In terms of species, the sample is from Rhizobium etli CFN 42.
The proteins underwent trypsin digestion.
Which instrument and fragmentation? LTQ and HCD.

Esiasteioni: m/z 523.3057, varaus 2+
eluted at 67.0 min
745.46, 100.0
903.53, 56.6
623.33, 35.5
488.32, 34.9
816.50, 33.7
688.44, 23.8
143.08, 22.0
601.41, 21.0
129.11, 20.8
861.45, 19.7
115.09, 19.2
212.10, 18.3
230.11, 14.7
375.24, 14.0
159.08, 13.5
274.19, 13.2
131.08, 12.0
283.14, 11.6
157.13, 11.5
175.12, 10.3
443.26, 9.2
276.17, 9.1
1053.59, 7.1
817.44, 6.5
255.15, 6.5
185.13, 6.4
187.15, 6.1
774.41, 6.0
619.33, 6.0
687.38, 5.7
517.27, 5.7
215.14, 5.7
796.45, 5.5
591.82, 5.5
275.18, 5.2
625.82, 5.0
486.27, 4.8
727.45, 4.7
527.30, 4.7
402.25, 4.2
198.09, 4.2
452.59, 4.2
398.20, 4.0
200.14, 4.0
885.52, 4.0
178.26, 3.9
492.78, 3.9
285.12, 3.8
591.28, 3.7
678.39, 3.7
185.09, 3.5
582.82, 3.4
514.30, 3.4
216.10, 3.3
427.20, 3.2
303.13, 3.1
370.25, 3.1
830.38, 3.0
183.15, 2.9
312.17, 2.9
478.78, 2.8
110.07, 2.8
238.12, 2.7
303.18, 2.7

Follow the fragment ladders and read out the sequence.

Neutral mass 1044.597 Da (precursor m/z 523.3057, 2+).

For the y series, read from the C-terminus and start from water plus a proton (19.018):
y1 175.12: +156.10 = R
y2 276.17: +101.05 = T
y3 375.24: +99.07 = V
y4 488.32: +113.08 = L/I
y5 601.41: +113.09 = L/I
y6 688.44: +87.03 = S
y7 745.46: +57.02 = G
y8 816.50: +71.04 = A
y9 903.53: +87.03 = S
The last y ion falls 142.07 short of MH+, which corresponds to possibly A + A

b ladder as read from the N-terminus, with a proton (1.007) as the base:
b2 143.08: +142.07 = possibly A + A
b3 230.11: +87.03 = S

The steps fix <142.07>SAGSLLVTR, where a mass stands for residues that they leave open. L = Leu or Ile.

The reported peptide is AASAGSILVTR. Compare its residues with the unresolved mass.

142.07: AA, 142.074 by calculation
Calculated mass 1044.593 Da; observed 1044.597 Da.

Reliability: 99%
Explained peaks: 175.12 is y(1), 276.17 is y(2), 375.24 is y(3), 488.32 is y(4), 601.41 is y(5), 688.44 is y(6), 745.46 is y(7), 816.50 is y(8), 903.53 is y(9), 143.08 is b(2), 230.11 is b(3), 727.45 is y(7)-H2O, 885.52 is y(9)-H2O, 443.26 is y(9)-H2O++, 478.78 is y(10)-H2O++, 212.10 is b(3)-H2O, 283.14 is b(4)-H2O, 427.20 is b(6)-H2O, 115.09 is a(2), 514.30 is p-H2O++, 131.08 is AS-CO internal, 159.08 is AS internal, 198.09 is SAG-H2O internal, 216.10 is SAG internal, 303.13 is SAGS internal